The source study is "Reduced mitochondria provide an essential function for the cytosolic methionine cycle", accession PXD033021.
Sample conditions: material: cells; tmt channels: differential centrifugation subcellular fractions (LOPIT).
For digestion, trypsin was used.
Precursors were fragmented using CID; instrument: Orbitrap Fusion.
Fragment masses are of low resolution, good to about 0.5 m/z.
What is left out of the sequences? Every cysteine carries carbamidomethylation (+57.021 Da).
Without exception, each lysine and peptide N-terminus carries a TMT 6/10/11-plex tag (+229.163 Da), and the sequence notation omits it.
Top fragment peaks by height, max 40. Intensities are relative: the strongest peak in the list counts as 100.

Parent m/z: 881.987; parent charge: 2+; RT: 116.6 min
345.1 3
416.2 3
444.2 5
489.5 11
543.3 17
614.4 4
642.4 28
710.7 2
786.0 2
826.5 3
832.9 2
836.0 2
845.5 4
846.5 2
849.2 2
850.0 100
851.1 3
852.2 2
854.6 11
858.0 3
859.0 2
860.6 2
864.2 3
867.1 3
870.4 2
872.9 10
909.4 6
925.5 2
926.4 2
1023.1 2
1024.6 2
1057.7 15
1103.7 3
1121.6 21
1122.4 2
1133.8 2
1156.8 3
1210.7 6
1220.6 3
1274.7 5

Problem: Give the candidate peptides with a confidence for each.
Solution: DVVVPDSM(ox)ADLK
Probability: 99%

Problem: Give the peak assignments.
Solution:
* 345.1 = b1
* 416.2 = a2
* 444.2 = b2
* 489.5 = y2
* 543.3 = b3
* 614.4 = a4
* 642.4 = b4
* 826.5 = a6
* 854.6 = b6
* 872.9 = precursor-H2O^2
* 909.4 = y6
* 1103.7 = y8-H2O
* 1121.6 = y8
* 1220.6 = y9
* 1274.7 = b10

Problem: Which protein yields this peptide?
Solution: 60S ribosomal protein RL27 (PAPYR_1098, A0ABQ8UVH3), residues 92 to 103.

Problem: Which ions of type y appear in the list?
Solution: y2, y6, y8 and y9.